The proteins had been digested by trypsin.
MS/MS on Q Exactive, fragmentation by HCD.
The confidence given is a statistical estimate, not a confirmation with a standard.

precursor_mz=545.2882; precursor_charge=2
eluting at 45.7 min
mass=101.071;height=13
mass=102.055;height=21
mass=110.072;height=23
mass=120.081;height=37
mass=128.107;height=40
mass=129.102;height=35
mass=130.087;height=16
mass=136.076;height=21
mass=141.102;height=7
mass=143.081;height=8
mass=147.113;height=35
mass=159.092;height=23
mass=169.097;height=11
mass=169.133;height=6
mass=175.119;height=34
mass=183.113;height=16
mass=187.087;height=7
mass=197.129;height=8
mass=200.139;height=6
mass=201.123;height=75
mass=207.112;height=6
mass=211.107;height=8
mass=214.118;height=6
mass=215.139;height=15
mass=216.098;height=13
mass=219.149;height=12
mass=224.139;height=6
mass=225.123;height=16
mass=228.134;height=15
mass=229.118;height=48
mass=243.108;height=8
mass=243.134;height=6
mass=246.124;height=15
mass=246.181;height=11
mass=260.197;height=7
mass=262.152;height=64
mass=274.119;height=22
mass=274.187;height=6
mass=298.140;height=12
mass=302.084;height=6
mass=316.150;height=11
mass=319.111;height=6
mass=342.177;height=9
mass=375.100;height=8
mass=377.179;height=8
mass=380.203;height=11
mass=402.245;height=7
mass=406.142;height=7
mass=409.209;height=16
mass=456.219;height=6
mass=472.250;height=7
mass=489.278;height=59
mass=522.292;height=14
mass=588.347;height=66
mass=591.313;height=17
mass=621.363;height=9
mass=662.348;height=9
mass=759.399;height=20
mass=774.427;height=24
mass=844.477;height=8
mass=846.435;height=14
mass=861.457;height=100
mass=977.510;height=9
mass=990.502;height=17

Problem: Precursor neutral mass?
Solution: Mass (neutral) 1088.562 Da, computed as (m/z − 1.00728) × 2.

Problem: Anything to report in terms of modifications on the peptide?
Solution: No, there is none to report.

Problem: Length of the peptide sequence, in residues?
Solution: Residues: 9.

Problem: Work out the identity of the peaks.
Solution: 175.119 is y1 +R, 274.187 is y2 +V, 402.245 is y3 +Q, 489.278 is y4 +S, 588.347 is y5 +V, 774.427 is y6 +W, 861.457 is y7 +S, 990.502 is y8 +E, 229.118 is b2 +VE, 316.150 is b3 +S, 472.250 is y4-17, 211.107 is b2-18, 298.140 is b3-18, 201.123 is a2, 200.139 is int(QV-28), 216.098 is int(SQ), 228.134 is int(QV), 246.124 is int(SW-28), 274.119 is int(SW), 101.071 is imm. Q, 102.055 is imm. E, 159.092 is imm. W

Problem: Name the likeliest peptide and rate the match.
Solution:
1. VESWVSQVR (99%)

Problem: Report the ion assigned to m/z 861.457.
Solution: The peak at m/z 861.457 is y7: the last 7 residues (SWVSQVR), charge 1+.

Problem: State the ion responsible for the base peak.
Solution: m/z 861.457 is y7: the last 7 residues (SWVSQVR), charge 1+.

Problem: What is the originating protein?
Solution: DNA-directed RNA polymerase I subunit RPA2 (Polr1B, P20028), residues 389 to 397.

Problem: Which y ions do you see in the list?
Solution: y1, y2, y3, y4, y5, y6, y7 and y8.